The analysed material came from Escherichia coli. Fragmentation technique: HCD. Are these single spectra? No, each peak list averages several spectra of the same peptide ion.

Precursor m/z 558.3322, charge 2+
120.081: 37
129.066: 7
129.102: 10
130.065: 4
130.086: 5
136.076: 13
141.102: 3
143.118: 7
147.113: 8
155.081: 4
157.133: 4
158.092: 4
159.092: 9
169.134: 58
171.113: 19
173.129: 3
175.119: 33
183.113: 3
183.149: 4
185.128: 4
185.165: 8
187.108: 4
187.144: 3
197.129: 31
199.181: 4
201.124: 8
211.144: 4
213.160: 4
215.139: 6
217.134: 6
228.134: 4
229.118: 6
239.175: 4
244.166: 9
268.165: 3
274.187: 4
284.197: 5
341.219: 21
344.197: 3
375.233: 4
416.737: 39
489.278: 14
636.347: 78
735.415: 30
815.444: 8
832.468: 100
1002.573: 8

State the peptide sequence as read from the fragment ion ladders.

The uncharged mass of the precursor at m/z 558.3322 (2+) is 1114.650 Da.

The y ions, taken from the C-terminus, build up from water plus a proton (19.018):
y1 175.119: +156.101 = R
y2 274.187: +99.068 = V
y3 375.233: +101.046 = T
y4 489.278: +114.045 = N
y5 636.347: +147.069 = F
y6 735.415: +99.068 = V
y7 832.468: +97.053 = P
y9 1002.573: +170.105 = a gap that fits A + V, or G + L/I (order open)
From the last y ion to the intact peptide (MH+): 113.08 = L/I

b series, read from the N-terminus, starting from a proton (1.007):
b2 171.113: +170.106 = a gap that fits A + V, or G + L/I (order open)
b3 284.197: +113.084 = L/I

The complement of y 1002.573 lies 57.02 from b 171.113: G

The spectrum is assigned to LGLPVFNTVR, calculated mass 1114.650 Da. These steps cannot tell L from I.

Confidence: almost certain, 99%
Fragment annotation: y7+ 832.468 | y5+ 636.347 | internal PV-CO 169.134 | y7++ 416.737 | imm(F) 120.081 | y1+ 175.119 | internal PV 197.129 | y6+ 735.415 | b2+ 171.113 | y4+ 489.278 | internal TV 201.124 | y7-NH3+ 815.444 | y9+ 1002.573 | a2+ 143.118 | b3+ 284.197 | y3+ 375.233 | internal LP 211.144 | internal LP-CO 183.149 | y1-NH3+ 158.092 | y2+ 274.187 | internal PVF 344.197 | internal TV-H2O 183.113 | internal GLP 268.165 | internal TV-CO 173.129